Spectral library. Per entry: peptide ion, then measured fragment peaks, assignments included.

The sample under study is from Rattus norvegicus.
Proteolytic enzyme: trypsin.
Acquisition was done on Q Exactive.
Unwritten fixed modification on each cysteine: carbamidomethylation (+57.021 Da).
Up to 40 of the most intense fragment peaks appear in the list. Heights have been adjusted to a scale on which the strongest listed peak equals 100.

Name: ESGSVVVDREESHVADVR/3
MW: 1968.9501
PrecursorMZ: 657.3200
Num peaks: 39
126.056 5
129.102 9
143.118 14 internal-VA-CO
147.113 6
171.075 7
171.112 10 internal-VA
175.118 19 y1+
181.060 9
189.086 11 a2+
199.070 11 b2-H2O+
201.087 6
210.078 14
217.083 5 b2+
230.112 13
244.091 7
255.144 6
274.188 100 y2+
315.132 6
325.116 9
329.180 6
343.127 13 b4-H2O+
396.190 8
424.178 8
428.256 4
442.195 8 b5-H2O+
460.250 7 y4+
559.313 11 y5+
599.298 7 y10++
639.381 11
640.367 15
706.357 11 y12++
706.835 8
755.891 16 y13++
805.428 5 y14++
877.444 12 y16++
1138.515 5
1237.564 8
1238.596 7
1256.599 4 b12-H2O+
Est. probability: 99%

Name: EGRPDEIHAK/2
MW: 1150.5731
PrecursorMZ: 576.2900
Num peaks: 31
129.103 56 y1-H2O+
130.087 19 y1-NH3+
147.113 30 y1+
175.119 9
200.139 10 y2-H2O+
209.102 12 internal-HA
218.149 62 y2+
226.119 11
343.172 19 b3+
355.210 23 y3+
453.720 17
467.725 31 b8++
468.293 7 y4+
503.246 8 b9++
511.771 6 y9++
555.250 34 b5+
567.284 11 parent-H2O++
597.333 6 y5+
656.295 8 a6+
684.294 63 b6+
769.384 16 a7+
779.359 7 b7-H2O+
781.365 12
797.378 100 b7+
809.420 10 y7+
817.426 11
906.435 17
910.411 15
934.434 35 b8+
1005.477 7 b9+
1023.501 7
Est. probability: 90%